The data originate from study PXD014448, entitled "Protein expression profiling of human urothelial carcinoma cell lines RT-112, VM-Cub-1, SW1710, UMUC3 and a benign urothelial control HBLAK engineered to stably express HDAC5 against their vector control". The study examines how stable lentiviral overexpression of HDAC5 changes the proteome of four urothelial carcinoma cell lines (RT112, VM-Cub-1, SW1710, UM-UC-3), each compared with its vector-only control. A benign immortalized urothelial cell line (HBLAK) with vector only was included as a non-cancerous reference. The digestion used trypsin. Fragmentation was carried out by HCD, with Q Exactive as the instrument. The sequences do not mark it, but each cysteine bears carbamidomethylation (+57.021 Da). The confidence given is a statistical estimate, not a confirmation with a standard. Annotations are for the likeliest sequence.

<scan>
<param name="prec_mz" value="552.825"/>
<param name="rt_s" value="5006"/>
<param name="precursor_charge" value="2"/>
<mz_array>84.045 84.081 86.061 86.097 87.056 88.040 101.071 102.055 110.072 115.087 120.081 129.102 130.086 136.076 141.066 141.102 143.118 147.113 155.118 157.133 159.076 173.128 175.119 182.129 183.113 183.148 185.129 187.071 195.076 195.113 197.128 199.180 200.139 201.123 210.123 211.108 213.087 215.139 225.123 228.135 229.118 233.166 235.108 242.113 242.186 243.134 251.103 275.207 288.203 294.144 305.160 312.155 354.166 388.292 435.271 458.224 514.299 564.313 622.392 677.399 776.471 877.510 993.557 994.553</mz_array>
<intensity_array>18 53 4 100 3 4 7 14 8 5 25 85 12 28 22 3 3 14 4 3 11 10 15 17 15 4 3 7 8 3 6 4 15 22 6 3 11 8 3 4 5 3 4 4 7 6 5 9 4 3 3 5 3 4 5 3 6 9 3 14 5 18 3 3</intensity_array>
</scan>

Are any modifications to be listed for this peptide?
No, there is none to report.

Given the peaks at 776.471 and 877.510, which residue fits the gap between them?
Spacing 101.039 -> threonine (T), residue mass 101.048.

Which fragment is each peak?
imm. E-H2O (84.045) | imm. L/I (86.097) | a1+ (101.071) | imm. E (102.055) | imm. F (120.081) | y1+ (175.119) | a2+ (200.139) | b2-H2O+ (210.123) | b2-NH3+ (211.108) | b2+ (228.135) | y2-NH3+ (305.160) | b3-NH3+ (312.155) | y3+ (435.271) | y4+ (564.313) | y5+ (677.399) | y6+ (776.471) | y7+ (877.510)

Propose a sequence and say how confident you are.
* QVTVLELFR, near certain